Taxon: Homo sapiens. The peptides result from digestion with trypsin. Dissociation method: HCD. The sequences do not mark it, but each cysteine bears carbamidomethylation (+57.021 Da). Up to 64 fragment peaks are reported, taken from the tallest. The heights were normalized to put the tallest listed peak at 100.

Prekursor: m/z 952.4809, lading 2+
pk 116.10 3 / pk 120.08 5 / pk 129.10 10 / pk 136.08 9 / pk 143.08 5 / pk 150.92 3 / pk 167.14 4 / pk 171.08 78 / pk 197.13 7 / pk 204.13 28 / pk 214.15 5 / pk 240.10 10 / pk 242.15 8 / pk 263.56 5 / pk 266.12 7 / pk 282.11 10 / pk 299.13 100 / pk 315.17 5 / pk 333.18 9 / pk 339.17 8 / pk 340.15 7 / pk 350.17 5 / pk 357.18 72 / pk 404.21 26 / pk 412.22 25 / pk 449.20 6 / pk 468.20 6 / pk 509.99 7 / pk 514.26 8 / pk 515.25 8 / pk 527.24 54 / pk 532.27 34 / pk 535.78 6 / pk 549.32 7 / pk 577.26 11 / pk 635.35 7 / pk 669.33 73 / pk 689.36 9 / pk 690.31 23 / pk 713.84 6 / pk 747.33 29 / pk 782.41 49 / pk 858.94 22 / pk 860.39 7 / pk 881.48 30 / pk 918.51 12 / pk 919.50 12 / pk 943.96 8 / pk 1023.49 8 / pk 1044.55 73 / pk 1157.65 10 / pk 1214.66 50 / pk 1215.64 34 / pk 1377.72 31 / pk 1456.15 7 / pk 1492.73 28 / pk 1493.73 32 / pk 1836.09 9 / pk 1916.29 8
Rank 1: [Acetyl]-QQLDYGIYVIHQAEGK, high, 99%
Modifications: acetylation on the N-terminus; Elemental formula: C86H130N22O27; Backbone bonds with an ion: 14 of 15; Taxon: Homo sapiens; Precursor neutral mass: 1902.947 Da; Residues whose order the peaks leave open: G15-K16
Peak labels: b_2 (299.13); b_1 (171.08); y_9 (1044.55); y_6 (669.33); internal-QLD (357.18); b_4 (527.24); y_11 (1214.66); y_7 (782.41); y_5 (532.27); y_13 isotope (1493.73); y_12 (1377.72); y_8 (881.48); b_6 (747.33); y_13 (1492.73); y_2 (204.13); y_4 (404.21); b_3 (412.22); b_5 (690.31); y_15-NH3++ (858.94); b_2-NH3 (282.11); y_1-H2O (129.10); Y immonium (136.08); y_3 (333.18); y_12++ (689.36); y_5-NH3 (515.25); parent-NH3++ (943.96); b_8 (1023.49); internal-QL (242.15); y_5-H2O (514.26); internal-HQ (266.12); internal-LDYG (449.20); y_3-H2O (315.17); internal-QL-CO (214.15); a_1 (143.08)